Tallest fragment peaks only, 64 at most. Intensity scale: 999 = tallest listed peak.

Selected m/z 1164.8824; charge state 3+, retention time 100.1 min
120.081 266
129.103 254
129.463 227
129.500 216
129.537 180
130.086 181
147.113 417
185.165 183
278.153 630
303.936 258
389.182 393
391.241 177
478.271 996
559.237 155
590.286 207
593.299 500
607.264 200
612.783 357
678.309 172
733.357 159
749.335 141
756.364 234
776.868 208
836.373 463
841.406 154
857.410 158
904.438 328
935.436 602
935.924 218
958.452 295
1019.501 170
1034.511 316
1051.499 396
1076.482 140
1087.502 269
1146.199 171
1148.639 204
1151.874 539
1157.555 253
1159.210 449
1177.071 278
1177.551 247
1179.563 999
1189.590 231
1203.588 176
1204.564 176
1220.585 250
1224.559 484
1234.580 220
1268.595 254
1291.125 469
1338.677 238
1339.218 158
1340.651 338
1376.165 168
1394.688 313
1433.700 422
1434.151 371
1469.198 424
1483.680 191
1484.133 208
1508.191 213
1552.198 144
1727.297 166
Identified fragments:
147.11 → y1
278.15 → y2
391.24 → y3
478.27 → y4
593.30 → y5
756.36 → y6
857.41 → y7
958.45 → y8
1087.50 → y9
1224.56 → y10
612.78 → y10^2+
733.36 → y13^2+
776.87 → y14^2+
935.44 → y17^2+
1157.56 → y21^2+
904.44 → b7
1051.50 → b8
1179.56 → b9
590.29 → b9^2+
1203.59 → b21^2+
1508.19 → b26^2+
129.10 → y1-H2O
130.09 → y1-NH3
1159.21 → parent-NH3^3+
120.08 → imm(F)
Ranked matches:
- FRC(+57.02)PETLFQPSFIGMESAGIHETTYN(+0.98)SIMK, confident, 99%
Mods: carbamidomethylation on C3 and deamidation on N26

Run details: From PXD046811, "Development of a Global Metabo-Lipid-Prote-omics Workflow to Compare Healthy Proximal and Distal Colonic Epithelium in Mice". The biological material was derived from Mus musculus. Enzymatic digestion was performed using trypsin. Mass spectrometer Q Exactive HF-X, fragmentation HCD.